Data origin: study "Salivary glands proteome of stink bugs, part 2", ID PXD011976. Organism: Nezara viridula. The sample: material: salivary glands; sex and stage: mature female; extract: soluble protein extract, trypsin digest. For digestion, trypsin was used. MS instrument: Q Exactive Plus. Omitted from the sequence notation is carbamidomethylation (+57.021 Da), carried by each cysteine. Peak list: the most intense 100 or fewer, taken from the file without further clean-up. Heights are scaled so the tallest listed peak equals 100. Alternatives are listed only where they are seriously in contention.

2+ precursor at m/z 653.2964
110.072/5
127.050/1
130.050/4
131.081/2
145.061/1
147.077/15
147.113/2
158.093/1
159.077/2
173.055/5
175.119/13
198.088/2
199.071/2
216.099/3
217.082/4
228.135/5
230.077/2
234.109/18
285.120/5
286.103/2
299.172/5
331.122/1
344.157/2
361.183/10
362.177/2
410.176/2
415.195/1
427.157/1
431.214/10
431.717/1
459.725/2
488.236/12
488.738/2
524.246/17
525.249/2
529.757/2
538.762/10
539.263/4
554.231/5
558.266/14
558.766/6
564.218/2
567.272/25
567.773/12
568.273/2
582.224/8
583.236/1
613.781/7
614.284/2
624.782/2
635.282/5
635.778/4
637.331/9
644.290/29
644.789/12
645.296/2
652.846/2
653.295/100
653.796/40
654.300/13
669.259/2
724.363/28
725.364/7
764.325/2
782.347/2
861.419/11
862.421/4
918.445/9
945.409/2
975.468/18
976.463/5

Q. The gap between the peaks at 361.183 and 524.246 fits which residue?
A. Between the peaks lies a gap of 163.063, matching tyrosine (Y), for which the residue mass is 163.063.

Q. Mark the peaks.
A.
175.12  y1 +R
361.18  y3 +GE
524.25  y4 +Y
637.33  y5 +I
724.36  y6 +S
861.42  y7 +H
431.21  y7 2+
918.45  y8 +G
459.73  y8 2+
975.47  y9 +G
488.24  y9 2+
538.76  y10 2+ +T
567.27  y11 2+ +G
624.78  y12 2+ +D
173.06  b2 +GD
230.08  b3 +G
331.12  b4 +T
582.22  b7 +GGH
669.26  b8 +S
782.35  b9 +I
945.41  b10 +Y
158.09  y1-NH3
344.16  y3-NH3
529.76  y10-H2O 2+
558.27  y11-H2O 2+
427.16  b6-H2O
564.22  b7-H2O
764.33  b9-H2O
145.06  a2
554.23  a7
644.29  p-H2O 2+
653.30  p 2+
131.08  int(GT-CO)
159.08  int(GT)
198.09  int(GTG-H2O)
216.10  int(GTG)
110.07  Imm-H
431.72  y7 2+ M+1
488.74  y9 2+ M+1
525.25  y4 M+1
539.26  y10 2+ M+1
558.77  y11-H2O 2+ M+1
567.77  y11 2+ M+1
568.27  y11 2+ M+2
644.79  p-H2O 2+ M+1
645.30  p-H2O 2+ M+2
653.80  p 2+ M+1
654.30  p 2+ M+2
725.36  y6 M+1
862.42  y7 M+1
976.46  y9 M+1

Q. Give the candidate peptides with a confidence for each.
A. GDGTGGHSIYGER (confidence 99%)